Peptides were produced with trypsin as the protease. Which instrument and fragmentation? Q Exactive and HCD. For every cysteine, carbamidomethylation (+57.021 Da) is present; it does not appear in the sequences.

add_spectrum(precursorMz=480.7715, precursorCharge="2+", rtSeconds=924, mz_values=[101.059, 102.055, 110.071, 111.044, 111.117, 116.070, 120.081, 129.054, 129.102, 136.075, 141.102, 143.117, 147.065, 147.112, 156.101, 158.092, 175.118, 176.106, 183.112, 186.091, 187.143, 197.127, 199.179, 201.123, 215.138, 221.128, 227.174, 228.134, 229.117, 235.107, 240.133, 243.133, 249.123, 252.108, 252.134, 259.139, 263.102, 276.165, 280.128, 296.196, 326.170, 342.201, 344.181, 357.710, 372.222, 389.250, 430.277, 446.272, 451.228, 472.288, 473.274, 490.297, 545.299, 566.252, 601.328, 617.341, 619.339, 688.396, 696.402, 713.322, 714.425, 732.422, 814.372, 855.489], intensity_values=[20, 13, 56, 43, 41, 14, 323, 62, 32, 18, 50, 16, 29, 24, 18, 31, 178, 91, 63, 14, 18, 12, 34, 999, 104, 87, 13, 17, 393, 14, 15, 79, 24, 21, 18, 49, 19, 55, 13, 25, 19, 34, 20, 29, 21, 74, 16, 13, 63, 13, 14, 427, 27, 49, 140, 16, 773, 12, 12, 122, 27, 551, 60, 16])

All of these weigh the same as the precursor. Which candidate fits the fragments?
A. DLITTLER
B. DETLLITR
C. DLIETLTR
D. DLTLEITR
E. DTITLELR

Pick C, DLIETLTR. b and y ions matched: 5 for A, 3 for B, 8 for C, 5 for D and 1 for E.

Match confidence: near certain, 99%
Peak identities: 175.118 is y1 | 276.165 is y2 | 389.250 is y3 | 490.297 is y4 | 619.339 is y5 | 732.422 is y6 | 229.117 is b2 | 342.201 is b3 | 158.092 is y1-NH3 | 259.139 is y2-NH3 | 372.222 is y3-NH3 | 472.288 is y4-H2O | 473.274 is y4-NH3 | 601.328 is y5-H2O | 357.710 is y6-H2O 2+ | 201.123 is a2 | 187.143 is int. TL-CO | 197.127 is int. TL-H2O | 199.179 is int. LI-CO | 215.138 is int. TL | 227.174 is int. LI | 243.133 is int. IE | 326.170 is int. IET-H2O | 344.181 is int. IET | 102.055 is imm E